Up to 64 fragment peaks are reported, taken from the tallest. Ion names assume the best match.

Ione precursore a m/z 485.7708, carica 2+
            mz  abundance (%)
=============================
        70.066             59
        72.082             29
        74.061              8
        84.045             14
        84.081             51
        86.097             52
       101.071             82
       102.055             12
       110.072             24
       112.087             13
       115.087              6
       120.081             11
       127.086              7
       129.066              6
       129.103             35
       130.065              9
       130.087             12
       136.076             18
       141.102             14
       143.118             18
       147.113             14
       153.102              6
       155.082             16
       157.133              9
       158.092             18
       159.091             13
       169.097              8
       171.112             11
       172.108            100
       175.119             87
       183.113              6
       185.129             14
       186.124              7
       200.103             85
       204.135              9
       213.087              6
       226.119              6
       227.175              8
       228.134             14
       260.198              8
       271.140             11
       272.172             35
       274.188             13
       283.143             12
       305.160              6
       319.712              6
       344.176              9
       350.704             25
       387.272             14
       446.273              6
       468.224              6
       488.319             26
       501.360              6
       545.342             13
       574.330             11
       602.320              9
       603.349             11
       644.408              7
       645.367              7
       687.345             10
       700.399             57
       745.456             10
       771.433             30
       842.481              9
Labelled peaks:
  70.07 immonium P
  72.08 immonium V
  74.06 immonium T
  86.10 immonium L/I
  101.07 a1
  112.09 immonium R-NH3
  129.07 b1
  141.10 internal AP-CO
  158.09 y1-NH3
  169.10 internal AP
  172.11 a2
  175.12 y1
  200.10 b2
  213.09 internal PD
  271.14 b3
  350.70 y6++
  387.27 y3
  488.32 y4
  603.35 y5
  700.40 y6
  771.43 y7
  842.48 y8
First choice: [Carbamidomethyl]-AAAPDTVLR (confidence 85%)
PTMs: carbamidomethylation on the N-terminus; Formula: C41H71N13O14; Precursor error: +2.8 ppm; Explained intensity: 59%; Neutral mass: 969.527 Da

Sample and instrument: organism=Streptomyces peucetius subsp. caesius. The proteins had been digested by trypsin. Spectra were recorded on Q Exactive HF using HCD fragmentation.